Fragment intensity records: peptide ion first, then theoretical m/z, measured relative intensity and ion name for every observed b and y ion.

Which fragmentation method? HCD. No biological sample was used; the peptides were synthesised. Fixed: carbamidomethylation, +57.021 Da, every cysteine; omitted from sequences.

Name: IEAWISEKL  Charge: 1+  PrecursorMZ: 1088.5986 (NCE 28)
243.134:15 = b2;
260.197:13 = y2;
314.171:49 = b3;
476.271:71 = y4;
500.250:100 = b4;
589.356:43 = y5;
613.334:24 = b5;
700.366:10 = b6;
775.435:21 = y6;
829.409:30 = b7;
846.472:32 = y7;
957.504:20 = b8;
975.515:14 = y8

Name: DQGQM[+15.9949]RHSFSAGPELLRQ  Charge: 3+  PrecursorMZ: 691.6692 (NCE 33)
147.076:48 = y1;
244.093:54 = b2;
301.114:12 = b3;
303.178:11 = y2;
378.224:43 = y6++;
406.735:7 = y7++;
416.262:22 = y3;
429.173:6 = b4;
435.188:26 = b7++;
478.704:42 = b8++;
529.346:46 = y4;
552.238:16 = b9++;
595.754:19 = b10++;
631.273:6 = b11++;
658.388:32 = y5;
659.783:11 = b12++;
671.349:8 = y12++;
749.400:8 = y13++;
755.441:76 = y6;
772.831:8 = b14++;
812.462:100 = y7;
822.917:9 = y14++;
869.368:6 = b7;
915.457:24 = y16++;
970.532:58 = y9;
1117.600:22 = y10;
1204.632:11 = y11

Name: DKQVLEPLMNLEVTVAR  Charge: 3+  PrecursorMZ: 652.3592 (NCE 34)
175.119:58 = y1;
244.129:9 = b2;
246.156:12 = y2;
345.224:17 = y3;
372.188:8 = b3;
405.721:12 = b7++;
446.272:55 = y4;
462.263:3 = b8++;
471.256:30 = b4;
516.779:3 = y9++;
527.784:4 = b9++;
545.341:84 = y5;
584.340:22 = b5;
621.847:16 = y11++;
674.383:100 = y6;
713.383:39 = b6;
787.467:31 = y7;
810.436:5 = b7;
901.510:37 = y8;
923.520:22 = b8;
1032.551:18 = y9;
1054.560:8 = b9;
1168.603:7 = b10